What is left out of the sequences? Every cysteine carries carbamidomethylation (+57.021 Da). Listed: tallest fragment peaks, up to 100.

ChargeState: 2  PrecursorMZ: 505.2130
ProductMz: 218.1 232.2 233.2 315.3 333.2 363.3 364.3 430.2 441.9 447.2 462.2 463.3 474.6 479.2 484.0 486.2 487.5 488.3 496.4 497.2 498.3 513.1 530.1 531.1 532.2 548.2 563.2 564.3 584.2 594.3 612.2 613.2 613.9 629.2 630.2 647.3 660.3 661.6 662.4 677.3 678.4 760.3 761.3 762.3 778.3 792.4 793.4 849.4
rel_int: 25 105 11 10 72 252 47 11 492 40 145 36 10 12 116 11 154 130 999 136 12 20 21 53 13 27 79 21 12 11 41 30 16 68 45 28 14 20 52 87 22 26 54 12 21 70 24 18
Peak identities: y2 232.2 | y3 363.3 | y4 462.2 | y5 563.2 | y6 677.3 | y7 792.4 | b2 218.1 | b3 333.2 | b4 447.2 | b5 548.2 | b6 647.3 | b7 778.3 | b5-NH3 531.1 | b6-H2O 629.2 | b7-H2O 760.3 | b7-NH3 761.3 | p-H2O(2+) 496.4 | y3 iso1 364.3 | y4 iso1 463.3 | b5-NH3 iso1 532.2 | y5 iso1 564.3 | y6 iso1 678.4 | b7-NH3 iso1 762.3 | y7 iso1 793.4
Rank 1: CGDNTVMGR
Certainty: 0.99
Elemental formula: C37H64N14O15S2; Theoretical neutral mass: 1008.4117 Da; Precursor error: -0.3 ppm; Bonds covered: 6 of 8; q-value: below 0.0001

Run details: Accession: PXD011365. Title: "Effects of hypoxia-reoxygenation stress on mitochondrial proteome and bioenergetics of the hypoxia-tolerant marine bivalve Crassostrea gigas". The sample was prepared from Magallana gigas. The sample: material: gill mitochondria; extract: phosphoprotein-enriched mitochondrial proteins. Digestion of the proteins employed trypsin. Fragment tolerance: 0.5 m/z.